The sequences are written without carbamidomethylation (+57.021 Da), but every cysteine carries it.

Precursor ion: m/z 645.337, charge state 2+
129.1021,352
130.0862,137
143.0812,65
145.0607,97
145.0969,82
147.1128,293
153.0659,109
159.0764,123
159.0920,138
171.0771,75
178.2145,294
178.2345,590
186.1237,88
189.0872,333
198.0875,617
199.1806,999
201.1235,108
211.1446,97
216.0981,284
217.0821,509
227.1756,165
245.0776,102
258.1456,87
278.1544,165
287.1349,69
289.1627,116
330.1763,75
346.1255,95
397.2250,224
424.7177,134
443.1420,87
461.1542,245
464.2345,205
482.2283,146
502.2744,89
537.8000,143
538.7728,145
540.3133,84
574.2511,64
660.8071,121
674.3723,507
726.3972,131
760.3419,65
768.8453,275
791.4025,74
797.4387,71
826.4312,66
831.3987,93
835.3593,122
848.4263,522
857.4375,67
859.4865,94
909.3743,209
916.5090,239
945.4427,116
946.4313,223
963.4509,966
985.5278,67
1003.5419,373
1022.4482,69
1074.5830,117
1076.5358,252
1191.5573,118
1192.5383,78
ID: GSAASGGKPIWMK
P(correct): 0.99
Intensity explained: 34%
Bonds covered: 9 of 12
Annotated peaks: 129.1021: y1-H2O, 130.0862: y1-NH3, 145.0607: b2, 147.1128: y1, 159.0920: imm(W), 198.0875: b3-H2O, 216.0981: b3, 278.1544: y2, 287.1349: b4, 330.1763: SGGK internal, 397.2250: PIW internal, 464.2345: y3, 502.2744: y9²⁺, 537.8000: y10²⁺, 674.3723: y5, 826.4312: b10, 859.4865: y7, 916.5090: y8, 985.5278: y9-H2O, 1003.5419: y9, 1074.5830: y10

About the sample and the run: The origin of the sample is Arabidopsis thaliana. The sample: strain: Col-0; method: IP-MS, 140 min gradient, Orbitrap. For digestion, trypsin was used. Which fragmentation method? HCD.